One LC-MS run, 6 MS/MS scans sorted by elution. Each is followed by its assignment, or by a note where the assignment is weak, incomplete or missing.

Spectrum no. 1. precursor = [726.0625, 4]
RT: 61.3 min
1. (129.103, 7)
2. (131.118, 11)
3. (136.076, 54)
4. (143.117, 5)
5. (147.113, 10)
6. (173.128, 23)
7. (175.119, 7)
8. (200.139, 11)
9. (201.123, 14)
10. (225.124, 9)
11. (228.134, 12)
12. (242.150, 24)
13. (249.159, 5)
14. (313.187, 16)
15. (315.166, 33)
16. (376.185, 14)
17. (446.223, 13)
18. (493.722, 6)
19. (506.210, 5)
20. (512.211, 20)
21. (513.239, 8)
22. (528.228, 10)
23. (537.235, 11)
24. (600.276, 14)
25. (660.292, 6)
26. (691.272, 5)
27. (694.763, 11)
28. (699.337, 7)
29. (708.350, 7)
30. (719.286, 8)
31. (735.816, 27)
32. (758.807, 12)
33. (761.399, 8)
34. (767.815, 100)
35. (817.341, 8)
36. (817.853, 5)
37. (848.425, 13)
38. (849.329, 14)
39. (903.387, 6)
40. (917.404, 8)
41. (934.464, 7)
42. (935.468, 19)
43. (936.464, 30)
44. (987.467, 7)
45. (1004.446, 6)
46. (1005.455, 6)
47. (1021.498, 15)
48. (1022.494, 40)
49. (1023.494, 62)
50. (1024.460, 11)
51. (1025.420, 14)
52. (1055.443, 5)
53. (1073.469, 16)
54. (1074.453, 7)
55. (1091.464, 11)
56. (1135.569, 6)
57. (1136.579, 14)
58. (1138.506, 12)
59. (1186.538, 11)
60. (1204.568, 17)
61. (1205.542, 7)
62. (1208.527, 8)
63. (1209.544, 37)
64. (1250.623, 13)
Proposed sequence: VASSHGYSNTSLYPGSM[+15.9949]NDW[+31.9898]VSHGGDK (confidence 0.40); or something unlisted (confidence 0.60)
Peaks accounted for:
1. (129.103, 7) = y1-H2O
2. (131.118, 11) = unassigned
3. (136.076, 54) = immonium Y
4. (143.117, 5) = a2
5. (147.113, 10) = y1
6. (173.128, 23) = unassigned
7. (175.119, 7) = unassigned
8. (200.139, 11) = unassigned
9. (201.123, 14) = unassigned
10. (225.124, 9) = unassigned
11. (228.134, 12) = unassigned
12. (242.150, 24) = unassigned
13. (249.159, 5) = unassigned
14. (313.187, 16) = unassigned
15. (315.166, 33) = unassigned
16. (376.185, 14) = y4
17. (446.223, 13) = unassigned
18. (493.722, 6) = b10-H2O(2+)
19. (506.210, 5) = unassigned
20. (512.211, 20) = y14(3+)
21. (513.239, 8) = y5
22. (528.228, 10) = unassigned
23. (537.235, 11) = b11-H2O(2+)
24. (600.276, 14) = y6
25. (660.292, 6) = unassigned
26. (691.272, 5) = unassigned
27. (694.763, 11) = unassigned
28. (699.337, 7) = y7
29. (708.350, 7) = unassigned
30. (719.286, 8) = y13(2+)
31. (735.816, 27) = y14-CH4SO(2+)
32. (758.807, 12) = y14-H2O(2+)
33. (761.399, 8) = unassigned
34. (767.815, 100) = y14(2+)
35. (817.341, 8) = unassigned
36. (817.853, 5) = unassigned
37. (848.425, 13) = unassigned
38. (849.329, 14) = unassigned
39. (903.387, 6) = b9
40. (917.404, 8) = y8
41. (934.464, 7) = unassigned
42. (935.468, 19) = unassigned
43. (936.464, 30) = unassigned
44. (987.467, 7) = unassigned
45. (1004.446, 6) = b10
46. (1005.455, 6) = b10 iso1
47. (1021.498, 15) = unassigned
48. (1022.494, 40) = unassigned
49. (1023.494, 62) = unassigned
50. (1024.460, 11) = unassigned
51. (1025.420, 14) = unassigned
52. (1055.443, 5) = unassigned
53. (1073.469, 16) = b11-H2O
54. (1074.453, 7) = b11-NH3
55. (1091.464, 11) = b11
56. (1135.569, 6) = unassigned
57. (1136.579, 14) = unassigned
58. (1138.506, 12) = unassigned
59. (1186.538, 11) = b12-H2O
60. (1204.568, 17) = b12
61. (1205.542, 7) = unassigned
62. (1208.527, 8) = unassigned
63. (1209.544, 37) = unassigned
64. (1250.623, 13) = unassigned

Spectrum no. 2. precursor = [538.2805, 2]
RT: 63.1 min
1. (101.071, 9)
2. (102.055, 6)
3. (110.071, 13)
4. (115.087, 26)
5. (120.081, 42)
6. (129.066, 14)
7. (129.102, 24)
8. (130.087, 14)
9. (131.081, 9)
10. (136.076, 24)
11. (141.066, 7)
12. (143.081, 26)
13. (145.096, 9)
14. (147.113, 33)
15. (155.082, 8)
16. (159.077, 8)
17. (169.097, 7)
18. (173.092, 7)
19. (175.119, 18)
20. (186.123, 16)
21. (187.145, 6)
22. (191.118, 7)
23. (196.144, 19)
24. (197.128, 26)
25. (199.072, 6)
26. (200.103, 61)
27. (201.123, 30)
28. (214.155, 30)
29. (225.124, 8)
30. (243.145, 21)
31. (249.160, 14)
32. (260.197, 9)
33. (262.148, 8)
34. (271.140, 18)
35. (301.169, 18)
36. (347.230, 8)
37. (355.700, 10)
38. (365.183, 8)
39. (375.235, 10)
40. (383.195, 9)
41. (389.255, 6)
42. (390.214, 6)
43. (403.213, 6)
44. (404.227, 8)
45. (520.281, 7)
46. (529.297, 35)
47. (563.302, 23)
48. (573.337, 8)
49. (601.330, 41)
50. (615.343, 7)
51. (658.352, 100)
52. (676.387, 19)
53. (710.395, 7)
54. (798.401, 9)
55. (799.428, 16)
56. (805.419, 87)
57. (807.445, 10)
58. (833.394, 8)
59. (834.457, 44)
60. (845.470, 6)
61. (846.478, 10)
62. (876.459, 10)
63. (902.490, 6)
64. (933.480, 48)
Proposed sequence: AAGAFGPELSR (confidence 0.99)
Formula: C47H74N14O15
Order not fixed by the main ion series: P7-E8
Peaks accounted for:
1. (101.071, 9) = internal AG-CO
2. (102.055, 6) = immonium E
3. (110.071, 13) = unassigned
4. (115.087, 26) = a2
5. (120.081, 42) = immonium F
6. (129.066, 14) = internal AG
7. (129.102, 24) = unassigned
8. (130.087, 14) = unassigned
9. (131.081, 9) = unassigned
10. (136.076, 24) = unassigned
11. (141.066, 7) = unassigned
12. (143.081, 26) = b2
13. (145.096, 9) = unassigned
14. (147.113, 33) = unassigned
15. (155.082, 8) = internal GP
16. (159.077, 8) = unassigned
17. (169.097, 7) = unassigned
18. (173.092, 7) = unassigned
19. (175.119, 18) = y1
20. (186.123, 16) = unassigned
21. (187.145, 6) = unassigned
22. (191.118, 7) = unassigned
23. (196.144, 19) = unassigned
24. (197.128, 26) = unassigned
25. (199.072, 6) = unassigned
26. (200.103, 61) = b3
27. (201.123, 30) = internal LS
28. (214.155, 30) = unassigned
29. (225.124, 8) = unassigned
30. (243.145, 21) = a4
31. (249.160, 14) = unassigned
32. (260.197, 9) = unassigned
33. (262.148, 8) = y2
34. (271.140, 18) = b4
35. (301.169, 18) = y5(2+)
36. (347.230, 8) = unassigned
37. (355.700, 10) = unassigned
38. (365.183, 8) = unassigned
39. (375.235, 10) = y3
40. (383.195, 9) = unassigned
41. (389.255, 6) = unassigned
42. (390.214, 6) = unassigned
43. (403.213, 6) = y7(2+)
44. (404.227, 8) = unassigned
45. (520.281, 7) = unassigned
46. (529.297, 35) = unassigned
47. (563.302, 23) = unassigned
48. (573.337, 8) = unassigned
49. (601.330, 41) = y5
50. (615.343, 7) = unassigned
51. (658.352, 100) = y6
52. (676.387, 19) = unassigned
53. (710.395, 7) = unassigned
54. (798.401, 9) = unassigned
55. (799.428, 16) = unassigned
56. (805.419, 87) = y7
57. (807.445, 10) = unassigned
58. (833.394, 8) = unassigned
59. (834.457, 44) = unassigned
60. (845.470, 6) = unassigned
61. (846.478, 10) = unassigned
62. (876.459, 10) = y8
63. (902.490, 6) = unassigned
64. (933.480, 48) = y9

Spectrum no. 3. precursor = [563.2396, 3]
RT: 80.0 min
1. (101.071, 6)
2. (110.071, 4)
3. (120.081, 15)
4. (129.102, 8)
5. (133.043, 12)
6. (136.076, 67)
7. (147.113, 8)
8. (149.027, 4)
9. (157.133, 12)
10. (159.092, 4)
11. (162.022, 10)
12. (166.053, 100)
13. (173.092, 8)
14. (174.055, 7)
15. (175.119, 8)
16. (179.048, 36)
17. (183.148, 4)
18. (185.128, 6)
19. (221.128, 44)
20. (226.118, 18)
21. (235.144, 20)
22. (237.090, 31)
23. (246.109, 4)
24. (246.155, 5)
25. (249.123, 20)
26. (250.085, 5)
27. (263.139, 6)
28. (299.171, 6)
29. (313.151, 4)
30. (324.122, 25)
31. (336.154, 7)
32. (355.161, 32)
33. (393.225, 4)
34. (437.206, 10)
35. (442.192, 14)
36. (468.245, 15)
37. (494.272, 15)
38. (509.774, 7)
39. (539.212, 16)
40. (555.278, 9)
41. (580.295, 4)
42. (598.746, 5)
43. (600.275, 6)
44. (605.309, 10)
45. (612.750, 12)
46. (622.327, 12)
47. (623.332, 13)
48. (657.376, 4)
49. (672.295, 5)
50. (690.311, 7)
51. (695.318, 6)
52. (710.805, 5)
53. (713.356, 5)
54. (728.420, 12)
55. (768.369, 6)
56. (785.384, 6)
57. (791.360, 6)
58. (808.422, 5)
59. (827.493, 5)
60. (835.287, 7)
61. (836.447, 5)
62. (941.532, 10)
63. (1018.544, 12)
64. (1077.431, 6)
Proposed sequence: DDDTNHHIEFITAC[+57.0215] (confidence 0.80); or something unlisted (confidence 0.20)
Peaks accounted for:
1. (101.071, 6) = unassigned
2. (110.071, 4) = immonium H
3. (120.081, 15) = immonium F
4. (129.102, 8) = unassigned
5. (133.043, 12) = immonium C(cam)
6. (136.076, 67) = unassigned
7. (147.113, 8) = unassigned
8. (149.027, 4) = unassigned
9. (157.133, 12) = unassigned
10. (159.092, 4) = unassigned
11. (162.022, 10) = unassigned
12. (166.053, 100) = unassigned
13. (173.092, 8) = unassigned
14. (174.055, 7) = unassigned
15. (175.119, 8) = unassigned
16. (179.048, 36) = y1
17. (183.148, 4) = unassigned
18. (185.128, 6) = unassigned
19. (221.128, 44) = unassigned
20. (226.118, 18) = unassigned
21. (235.144, 20) = unassigned
22. (237.090, 31) = unassigned
23. (246.109, 4) = unassigned
24. (246.155, 5) = unassigned
25. (249.123, 20) = unassigned
26. (250.085, 5) = y2
27. (263.139, 6) = unassigned
28. (299.171, 6) = unassigned
29. (313.151, 4) = unassigned
30. (324.122, 25) = unassigned
31. (336.154, 7) = unassigned
32. (355.161, 32) = unassigned
33. (393.225, 4) = unassigned
34. (437.206, 10) = unassigned
35. (442.192, 14) = unassigned
36. (468.245, 15) = unassigned
37. (494.272, 15) = unassigned
38. (509.774, 7) = unassigned
39. (539.212, 16) = b9(2+)
40. (555.278, 9) = unassigned
41. (580.295, 4) = unassigned
42. (598.746, 5) = unassigned
43. (600.275, 6) = unassigned
44. (605.309, 10) = unassigned
45. (612.750, 12) = b10(2+)
46. (622.327, 12) = unassigned
47. (623.332, 13) = unassigned
48. (657.376, 4) = unassigned
49. (672.295, 5) = unassigned
50. (690.311, 7) = unassigned
51. (695.318, 6) = unassigned
52. (710.805, 5) = b12-H2O(2+)
53. (713.356, 5) = unassigned
54. (728.420, 12) = unassigned
55. (768.369, 6) = unassigned
56. (785.384, 6) = unassigned
57. (791.360, 6) = unassigned
58. (808.422, 5) = unassigned
59. (827.493, 5) = unassigned
60. (835.287, 7) = b7
61. (836.447, 5) = unassigned
62. (941.532, 10) = unassigned
63. (1018.544, 12) = unassigned
64. (1077.431, 6) = b9

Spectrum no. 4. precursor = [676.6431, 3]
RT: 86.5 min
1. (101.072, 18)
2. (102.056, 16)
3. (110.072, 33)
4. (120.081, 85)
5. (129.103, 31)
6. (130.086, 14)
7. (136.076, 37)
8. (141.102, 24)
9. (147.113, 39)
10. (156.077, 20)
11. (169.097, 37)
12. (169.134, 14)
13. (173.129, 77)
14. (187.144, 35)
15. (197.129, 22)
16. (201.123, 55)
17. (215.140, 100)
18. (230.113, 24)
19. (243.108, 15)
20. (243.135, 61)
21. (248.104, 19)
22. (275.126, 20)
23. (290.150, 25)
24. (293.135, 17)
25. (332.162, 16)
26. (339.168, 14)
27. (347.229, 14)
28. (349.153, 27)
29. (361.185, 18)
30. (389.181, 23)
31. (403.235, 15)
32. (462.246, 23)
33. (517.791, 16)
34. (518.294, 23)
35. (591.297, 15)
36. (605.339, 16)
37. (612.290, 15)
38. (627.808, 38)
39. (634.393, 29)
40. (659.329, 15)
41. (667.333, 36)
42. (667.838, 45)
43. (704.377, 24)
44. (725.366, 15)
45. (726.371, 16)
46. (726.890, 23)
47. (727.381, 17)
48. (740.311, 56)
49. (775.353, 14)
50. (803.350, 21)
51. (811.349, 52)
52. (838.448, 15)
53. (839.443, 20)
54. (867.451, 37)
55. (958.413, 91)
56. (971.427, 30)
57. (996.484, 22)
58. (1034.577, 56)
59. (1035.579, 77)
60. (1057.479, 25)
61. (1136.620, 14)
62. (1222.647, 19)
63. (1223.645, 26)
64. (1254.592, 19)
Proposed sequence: IEEELGDNAVFAGENFHH (confidence 0.90)
Formula: C89H126N24O31
Taxon: Saccharomyces cerevisiae
Order not fixed by the main ion series: I1-E2, E3-A9, G13-F16
Peaks accounted for:
1. (101.072, 18) = unassigned
2. (102.056, 16) = immonium E
3. (110.072, 33) = immonium H
4. (120.081, 85) = immonium F
5. (129.103, 31) = unassigned
6. (130.086, 14) = unassigned
7. (136.076, 37) = unassigned
8. (141.102, 24) = unassigned
9. (147.113, 39) = unassigned
10. (156.077, 20) = y1
11. (169.097, 37) = unassigned
12. (169.134, 14) = unassigned
13. (173.129, 77) = unassigned
14. (187.144, 35) = unassigned
15. (197.129, 22) = unassigned
16. (201.123, 55) = unassigned
17. (215.140, 100) = a2
18. (230.113, 24) = unassigned
19. (243.108, 15) = unassigned
20. (243.135, 61) = b2
21. (248.104, 19) = unassigned
22. (275.126, 20) = y2-H2O
23. (290.150, 25) = unassigned
24. (293.135, 17) = y2
25. (332.162, 16) = unassigned
26. (339.168, 14) = unassigned
27. (347.229, 14) = unassigned
28. (349.153, 27) = unassigned
29. (361.185, 18) = unassigned
30. (389.181, 23) = unassigned
31. (403.235, 15) = unassigned
32. (462.246, 23) = unassigned
33. (517.791, 16) = unassigned
34. (518.294, 23) = unassigned
35. (591.297, 15) = unassigned
36. (605.339, 16) = unassigned
37. (612.290, 15) = unassigned
38. (627.808, 38) = unassigned
39. (634.393, 29) = unassigned
40. (659.329, 15) = unassigned
41. (667.333, 36) = unassigned
42. (667.838, 45) = unassigned
43. (704.377, 24) = unassigned
44. (725.366, 15) = unassigned
45. (726.371, 16) = unassigned
46. (726.890, 23) = unassigned
47. (727.381, 17) = unassigned
48. (740.311, 56) = y6
49. (775.353, 14) = unassigned
50. (803.350, 21) = unassigned
51. (811.349, 52) = y7
52. (838.448, 15) = unassigned
53. (839.443, 20) = unassigned
54. (867.451, 37) = unassigned
55. (958.413, 91) = y8
56. (971.427, 30) = b9
57. (996.484, 22) = unassigned
58. (1034.577, 56) = unassigned
59. (1035.579, 77) = unassigned
60. (1057.479, 25) = y9
61. (1136.620, 14) = unassigned
62. (1222.647, 19) = unassigned
63. (1223.645, 26) = unassigned
64. (1254.592, 19) = unassigned

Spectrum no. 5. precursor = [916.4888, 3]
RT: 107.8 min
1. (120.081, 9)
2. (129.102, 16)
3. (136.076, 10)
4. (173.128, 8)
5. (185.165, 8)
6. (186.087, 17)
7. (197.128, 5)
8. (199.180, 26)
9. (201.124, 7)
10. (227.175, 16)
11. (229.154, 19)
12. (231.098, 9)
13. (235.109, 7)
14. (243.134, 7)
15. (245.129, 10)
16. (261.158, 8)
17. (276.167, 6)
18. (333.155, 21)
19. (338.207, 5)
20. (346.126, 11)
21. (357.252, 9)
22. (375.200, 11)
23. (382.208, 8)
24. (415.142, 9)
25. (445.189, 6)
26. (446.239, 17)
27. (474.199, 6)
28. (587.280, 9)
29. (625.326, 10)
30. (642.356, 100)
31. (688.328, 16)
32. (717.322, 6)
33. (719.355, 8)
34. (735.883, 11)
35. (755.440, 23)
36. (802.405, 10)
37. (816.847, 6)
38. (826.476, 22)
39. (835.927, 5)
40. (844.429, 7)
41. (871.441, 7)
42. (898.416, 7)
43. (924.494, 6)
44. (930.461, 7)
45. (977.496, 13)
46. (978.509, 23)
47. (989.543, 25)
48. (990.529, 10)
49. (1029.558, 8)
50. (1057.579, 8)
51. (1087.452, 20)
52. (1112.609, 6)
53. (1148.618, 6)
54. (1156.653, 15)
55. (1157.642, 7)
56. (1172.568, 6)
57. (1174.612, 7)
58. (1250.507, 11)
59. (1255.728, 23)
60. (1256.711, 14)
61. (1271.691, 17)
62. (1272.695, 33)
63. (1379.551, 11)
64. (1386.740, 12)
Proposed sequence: IIFDTEKPIVVTEDSAYAIPVANNK (confidence 0.99)
Formula: C125H199N29O40
Order not fixed by the main ion series: F3-E6, K7-I9, T12-S15, P20-V21, N24-K25
Peaks accounted for:
1. (120.081, 9) = immonium F
2. (129.102, 16) = y1-H2O
3. (136.076, 10) = immonium Y
4. (173.128, 8) = internal VT-CO
5. (185.165, 8) = unassigned
6. (186.087, 17) = internal AN
7. (197.128, 5) = internal PV
8. (199.180, 26) = a2
9. (201.124, 7) = internal VT
10. (227.175, 16) = b2
11. (229.154, 19) = unassigned
12. (231.098, 9) = internal TE
13. (235.109, 7) = internal AY
14. (243.134, 7) = unassigned
15. (245.129, 10) = unassigned
16. (261.158, 8) = y2
17. (276.167, 6) = unassigned
18. (333.155, 21) = unassigned
19. (338.207, 5) = unassigned
20. (346.126, 11) = internal DTE
21. (357.252, 9) = unassigned
22. (375.200, 11) = y3
23. (382.208, 8) = internal PVAN
24. (415.142, 9) = unassigned
25. (445.189, 6) = internal VTED
26. (446.239, 17) = y4
27. (474.199, 6) = unassigned
28. (587.280, 9) = unassigned
29. (625.326, 10) = y6-NH3
30. (642.356, 100) = y6
31. (688.328, 16) = unassigned
32. (717.322, 6) = unassigned
33. (719.355, 8) = b6
34. (735.883, 11) = unassigned
35. (755.440, 23) = y7
36. (802.405, 10) = unassigned
37. (816.847, 6) = unassigned
38. (826.476, 22) = y8
39. (835.927, 5) = b15-NH3(2+)
40. (844.429, 7) = b15(2+)
41. (871.441, 7) = b16-NH3(2+)
42. (898.416, 7) = unassigned
43. (924.494, 6) = unassigned
44. (930.461, 7) = unassigned
45. (977.496, 13) = unassigned
46. (978.509, 23) = unassigned
47. (989.543, 25) = y9
48. (990.529, 10) = unassigned
49. (1029.558, 8) = unassigned
50. (1057.579, 8) = b9
51. (1087.452, 20) = unassigned
52. (1112.609, 6) = unassigned
53. (1148.618, 6) = unassigned
54. (1156.653, 15) = b10
55. (1157.642, 7) = unassigned
56. (1172.568, 6) = unassigned
57. (1174.612, 7) = unassigned
58. (1250.507, 11) = unassigned
59. (1255.728, 23) = b11
60. (1256.711, 14) = unassigned
61. (1271.691, 17) = unassigned
62. (1272.695, 33) = unassigned
63. (1379.551, 11) = unassigned
64. (1386.740, 12) = unassigned

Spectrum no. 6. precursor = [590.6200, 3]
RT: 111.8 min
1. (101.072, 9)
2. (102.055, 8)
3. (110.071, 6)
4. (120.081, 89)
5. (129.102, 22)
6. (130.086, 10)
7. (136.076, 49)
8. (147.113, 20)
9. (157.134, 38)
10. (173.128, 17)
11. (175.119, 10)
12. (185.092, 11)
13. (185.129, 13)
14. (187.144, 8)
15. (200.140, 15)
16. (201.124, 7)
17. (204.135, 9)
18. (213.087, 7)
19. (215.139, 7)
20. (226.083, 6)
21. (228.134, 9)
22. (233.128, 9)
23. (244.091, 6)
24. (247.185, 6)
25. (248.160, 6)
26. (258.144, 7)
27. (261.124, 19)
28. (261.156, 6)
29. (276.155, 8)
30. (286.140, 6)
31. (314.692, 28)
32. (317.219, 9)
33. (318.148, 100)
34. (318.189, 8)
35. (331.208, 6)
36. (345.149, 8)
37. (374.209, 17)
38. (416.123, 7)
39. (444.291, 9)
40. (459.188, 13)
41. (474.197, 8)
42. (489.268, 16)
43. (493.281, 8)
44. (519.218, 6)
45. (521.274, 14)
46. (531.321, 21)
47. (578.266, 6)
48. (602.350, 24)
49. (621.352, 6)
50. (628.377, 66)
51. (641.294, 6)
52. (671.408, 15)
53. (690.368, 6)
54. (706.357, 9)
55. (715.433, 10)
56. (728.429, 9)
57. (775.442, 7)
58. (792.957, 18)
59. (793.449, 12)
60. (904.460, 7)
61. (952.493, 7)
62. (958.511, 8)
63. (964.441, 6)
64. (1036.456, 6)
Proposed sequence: AGENFPDYTFPSIVGR (confidence 0.90)
Formula: C81H116N20O25
Order not fixed by the main ion series: A1-F5, P6-T9, V14-G15
Peaks accounted for:
1. (101.072, 9) = a2
2. (102.055, 8) = immonium E
3. (110.071, 6) = unassigned
4. (120.081, 89) = immonium F
5. (129.102, 22) = unassigned
6. (130.086, 10) = unassigned
7. (136.076, 49) = immonium Y
8. (147.113, 20) = unassigned
9. (157.134, 38) = unassigned
10. (173.128, 17) = unassigned
11. (175.119, 10) = y1
12. (185.092, 11) = unassigned
13. (185.129, 13) = unassigned
14. (187.144, 8) = unassigned
15. (200.140, 15) = unassigned
16. (201.124, 7) = unassigned
17. (204.135, 9) = unassigned
18. (213.087, 7) = unassigned
19. (215.139, 7) = unassigned
20. (226.083, 6) = unassigned
21. (228.134, 9) = unassigned
22. (233.128, 9) = unassigned
23. (244.091, 6) = unassigned
24. (247.185, 6) = unassigned
25. (248.160, 6) = unassigned
26. (258.144, 7) = unassigned
27. (261.124, 19) = unassigned
28. (261.156, 6) = unassigned
29. (276.155, 8) = unassigned
30. (286.140, 6) = unassigned
31. (314.692, 28) = y6(2+)
32. (317.219, 9) = unassigned
33. (318.148, 100) = unassigned
34. (318.189, 8) = unassigned
35. (331.208, 6) = y3
36. (345.149, 8) = unassigned
37. (374.209, 17) = unassigned
38. (416.123, 7) = unassigned
39. (444.291, 9) = y4
40. (459.188, 13) = unassigned
41. (474.197, 8) = internal NFPD
42. (489.268, 16) = unassigned
43. (493.281, 8) = unassigned
44. (519.218, 6) = b5
45. (521.274, 14) = unassigned
46. (531.321, 21) = y5
47. (578.266, 6) = unassigned
48. (602.350, 24) = unassigned
49. (621.352, 6) = unassigned
50. (628.377, 66) = y6
51. (641.294, 6) = unassigned
52. (671.408, 15) = unassigned
53. (690.368, 6) = unassigned
54. (706.357, 9) = unassigned
55. (715.433, 10) = unassigned
56. (728.429, 9) = unassigned
57. (775.442, 7) = y7
58. (792.957, 18) = unassigned
59. (793.449, 12) = unassigned
60. (904.460, 7) = unassigned
61. (952.493, 7) = unassigned
62. (958.511, 8) = unassigned
63. (964.441, 6) = unassigned
64. (1036.456, 6) = unassigned

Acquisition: Cleaved with trypsin. Fragmentation was done with HCD.